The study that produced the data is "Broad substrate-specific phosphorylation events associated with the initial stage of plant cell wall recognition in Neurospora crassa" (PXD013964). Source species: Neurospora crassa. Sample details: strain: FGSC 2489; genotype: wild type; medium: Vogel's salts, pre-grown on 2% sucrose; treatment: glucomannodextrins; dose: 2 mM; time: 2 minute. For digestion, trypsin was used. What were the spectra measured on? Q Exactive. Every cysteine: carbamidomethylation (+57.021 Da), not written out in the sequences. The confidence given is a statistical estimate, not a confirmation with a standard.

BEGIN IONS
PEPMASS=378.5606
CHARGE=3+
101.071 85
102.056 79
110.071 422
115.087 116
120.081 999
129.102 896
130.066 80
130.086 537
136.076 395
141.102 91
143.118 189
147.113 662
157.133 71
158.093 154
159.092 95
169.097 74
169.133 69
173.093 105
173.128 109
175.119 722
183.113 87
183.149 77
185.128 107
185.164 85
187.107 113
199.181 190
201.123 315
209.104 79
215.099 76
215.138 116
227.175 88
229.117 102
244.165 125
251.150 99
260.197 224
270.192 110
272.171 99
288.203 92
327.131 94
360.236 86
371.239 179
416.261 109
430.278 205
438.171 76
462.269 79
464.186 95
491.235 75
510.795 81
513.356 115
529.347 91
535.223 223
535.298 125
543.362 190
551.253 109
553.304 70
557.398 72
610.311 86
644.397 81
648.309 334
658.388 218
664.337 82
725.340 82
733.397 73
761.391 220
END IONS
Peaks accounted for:
- H immonium, 110.07
- y1-H2O, 129.10
- y1-NH3, 130.09
- y1, 147.11
- a2, 183.15
- y2, 260.20
- internal PND, 327.13
- internal NDHA, 438.17
- y8²⁺, 462.27
- internal PNDH, 464.19
- y9²⁺, 510.80
- internal PNDHA, 535.22
- y5, 557.40
- b6, 648.31
- a7, 733.40
- b7, 761.39
Potential peptides:
  LPNDHALLIK (high, 99%)
Modifications: none
Formula: C52H88N14O14
Calculated mass: 1132.6604 Da
Explained intensity: 37%
Bond coverage: 7 of 9
From protein: Condensin complex subunit 1 (NCU09297, Q7S1I4)
Location: 764-773
Protein's organism: Neurospora crassa
Observed mass: 1132.660 Da
Order not fixed by the main ion series: N3-H5